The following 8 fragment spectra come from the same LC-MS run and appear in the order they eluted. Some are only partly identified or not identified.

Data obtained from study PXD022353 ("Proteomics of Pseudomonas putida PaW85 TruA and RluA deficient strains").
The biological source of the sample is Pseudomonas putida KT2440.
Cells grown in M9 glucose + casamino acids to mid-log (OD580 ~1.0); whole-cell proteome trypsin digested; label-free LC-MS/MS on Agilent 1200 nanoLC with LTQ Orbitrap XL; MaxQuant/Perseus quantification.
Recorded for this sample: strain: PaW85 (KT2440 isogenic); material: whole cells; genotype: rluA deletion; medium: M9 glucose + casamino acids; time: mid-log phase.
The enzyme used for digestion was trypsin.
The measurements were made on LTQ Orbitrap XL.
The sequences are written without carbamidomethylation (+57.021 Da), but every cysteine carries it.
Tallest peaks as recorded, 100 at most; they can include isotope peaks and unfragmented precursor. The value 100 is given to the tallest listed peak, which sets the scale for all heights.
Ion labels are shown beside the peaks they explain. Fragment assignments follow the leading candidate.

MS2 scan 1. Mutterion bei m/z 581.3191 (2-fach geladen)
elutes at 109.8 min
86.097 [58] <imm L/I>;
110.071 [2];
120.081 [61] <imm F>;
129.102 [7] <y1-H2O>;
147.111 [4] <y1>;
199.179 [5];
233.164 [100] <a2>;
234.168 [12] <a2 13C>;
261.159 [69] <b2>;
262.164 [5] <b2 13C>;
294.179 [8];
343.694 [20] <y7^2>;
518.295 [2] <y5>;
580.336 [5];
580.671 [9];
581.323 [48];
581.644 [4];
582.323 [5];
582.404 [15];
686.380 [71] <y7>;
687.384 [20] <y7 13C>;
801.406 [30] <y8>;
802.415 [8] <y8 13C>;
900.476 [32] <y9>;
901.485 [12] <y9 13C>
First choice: FLVDPASGQVK picked at isotope +1 (confidence 0.99)

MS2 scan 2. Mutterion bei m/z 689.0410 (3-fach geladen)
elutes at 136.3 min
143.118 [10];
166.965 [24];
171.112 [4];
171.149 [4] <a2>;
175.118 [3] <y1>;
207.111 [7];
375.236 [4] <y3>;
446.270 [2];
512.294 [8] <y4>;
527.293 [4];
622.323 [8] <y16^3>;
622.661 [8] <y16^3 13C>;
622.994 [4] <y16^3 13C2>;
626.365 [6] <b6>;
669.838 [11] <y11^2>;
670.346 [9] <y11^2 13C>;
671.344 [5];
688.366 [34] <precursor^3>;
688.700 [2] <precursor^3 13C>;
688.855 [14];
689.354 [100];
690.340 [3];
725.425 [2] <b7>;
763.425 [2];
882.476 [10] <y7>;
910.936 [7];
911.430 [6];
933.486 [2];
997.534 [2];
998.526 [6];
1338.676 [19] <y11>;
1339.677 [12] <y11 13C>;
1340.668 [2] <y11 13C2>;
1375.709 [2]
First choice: VVKGNQVPEMVEQLHSIR picked at isotope +2 (confidence 0.90)

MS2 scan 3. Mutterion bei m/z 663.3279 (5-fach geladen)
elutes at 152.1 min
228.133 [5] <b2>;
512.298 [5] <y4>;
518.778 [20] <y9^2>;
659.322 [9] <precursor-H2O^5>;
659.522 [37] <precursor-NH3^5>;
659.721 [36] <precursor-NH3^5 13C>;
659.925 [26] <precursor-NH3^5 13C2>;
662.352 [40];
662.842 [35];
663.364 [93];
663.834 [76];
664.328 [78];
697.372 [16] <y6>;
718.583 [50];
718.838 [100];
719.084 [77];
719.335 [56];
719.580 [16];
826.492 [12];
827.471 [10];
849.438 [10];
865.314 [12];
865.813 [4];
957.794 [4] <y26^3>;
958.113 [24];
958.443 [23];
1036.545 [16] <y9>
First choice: QVVIPEGIHCCGFAGDKGFTTPELNAHSLR picked at isotope +2 (confidence 0.60)

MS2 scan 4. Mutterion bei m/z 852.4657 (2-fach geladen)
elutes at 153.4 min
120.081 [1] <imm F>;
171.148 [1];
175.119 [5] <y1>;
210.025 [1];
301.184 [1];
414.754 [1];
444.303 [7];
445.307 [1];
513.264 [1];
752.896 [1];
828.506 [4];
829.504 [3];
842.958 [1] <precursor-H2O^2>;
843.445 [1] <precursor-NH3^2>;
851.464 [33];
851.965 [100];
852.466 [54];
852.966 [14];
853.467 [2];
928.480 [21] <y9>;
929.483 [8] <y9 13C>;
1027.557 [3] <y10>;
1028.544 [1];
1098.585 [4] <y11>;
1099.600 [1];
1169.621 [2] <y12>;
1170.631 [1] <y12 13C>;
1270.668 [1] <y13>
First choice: IAFTTAAVPAELGQSAR picked at isotope +1 (confidence 0.90)

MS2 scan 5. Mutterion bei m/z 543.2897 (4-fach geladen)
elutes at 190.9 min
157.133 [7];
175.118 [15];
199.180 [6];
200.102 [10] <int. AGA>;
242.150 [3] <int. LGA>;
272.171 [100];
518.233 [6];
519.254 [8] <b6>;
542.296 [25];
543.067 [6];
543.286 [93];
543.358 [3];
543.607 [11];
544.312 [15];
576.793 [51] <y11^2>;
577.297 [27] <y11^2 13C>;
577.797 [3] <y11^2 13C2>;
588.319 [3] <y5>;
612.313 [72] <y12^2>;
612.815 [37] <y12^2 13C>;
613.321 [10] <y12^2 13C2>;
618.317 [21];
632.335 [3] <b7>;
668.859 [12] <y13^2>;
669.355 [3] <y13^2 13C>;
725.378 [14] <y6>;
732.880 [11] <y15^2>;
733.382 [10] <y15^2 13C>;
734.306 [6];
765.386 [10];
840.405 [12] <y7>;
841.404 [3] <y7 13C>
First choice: YGGLGALAGAIAGAAIDHNNRGK picked at isotope +3 (confidence 0.90)

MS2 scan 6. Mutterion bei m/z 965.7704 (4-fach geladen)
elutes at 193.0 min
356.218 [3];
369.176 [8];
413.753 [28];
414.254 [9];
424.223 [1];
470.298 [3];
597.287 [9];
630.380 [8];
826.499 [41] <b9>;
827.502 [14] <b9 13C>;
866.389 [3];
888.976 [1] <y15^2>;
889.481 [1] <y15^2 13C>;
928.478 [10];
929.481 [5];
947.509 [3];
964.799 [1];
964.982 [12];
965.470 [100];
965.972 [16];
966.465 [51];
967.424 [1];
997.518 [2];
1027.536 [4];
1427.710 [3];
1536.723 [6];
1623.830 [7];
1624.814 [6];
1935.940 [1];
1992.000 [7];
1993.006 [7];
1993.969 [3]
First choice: STLLGLLAGLDRPSAGSVMLAGHDLGPLDEDQRARVR picked at isotope +3 (confidence 0.60)

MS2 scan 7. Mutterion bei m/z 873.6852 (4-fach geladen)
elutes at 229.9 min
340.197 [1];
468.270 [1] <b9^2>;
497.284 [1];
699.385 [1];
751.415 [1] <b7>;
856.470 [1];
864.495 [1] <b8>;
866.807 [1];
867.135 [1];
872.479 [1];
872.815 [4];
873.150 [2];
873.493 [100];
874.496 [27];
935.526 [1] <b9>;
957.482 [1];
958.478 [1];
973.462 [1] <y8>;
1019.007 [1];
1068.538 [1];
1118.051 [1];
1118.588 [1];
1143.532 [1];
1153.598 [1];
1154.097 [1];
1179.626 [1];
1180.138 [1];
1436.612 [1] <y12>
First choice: ERPSLPAIALTTDSSTLTSIANDYSYNEVFSK picked at isotope +1 (confidence 0.30); else ERPSLPAIALTTDSSTITSIANDYSYNEVFSK picked at isotope +1 (confidence 0.30)
The I/L forms fit the peaks equally well.

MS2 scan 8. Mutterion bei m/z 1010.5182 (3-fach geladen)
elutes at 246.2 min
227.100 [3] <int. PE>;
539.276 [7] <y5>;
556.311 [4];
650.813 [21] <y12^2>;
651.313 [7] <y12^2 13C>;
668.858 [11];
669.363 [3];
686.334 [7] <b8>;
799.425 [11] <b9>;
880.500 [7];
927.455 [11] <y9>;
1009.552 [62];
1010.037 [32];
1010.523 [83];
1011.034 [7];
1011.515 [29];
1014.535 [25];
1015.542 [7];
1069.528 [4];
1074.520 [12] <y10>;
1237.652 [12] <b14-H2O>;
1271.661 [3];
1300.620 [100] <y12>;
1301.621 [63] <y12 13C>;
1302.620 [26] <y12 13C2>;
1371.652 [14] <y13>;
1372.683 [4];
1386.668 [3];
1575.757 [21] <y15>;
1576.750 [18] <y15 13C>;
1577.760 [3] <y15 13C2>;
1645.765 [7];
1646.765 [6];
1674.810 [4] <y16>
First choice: LAQSGTGAIVNVGSVVGFAPEFGMSIYGATK picked at isotope +1 (confidence 0.90)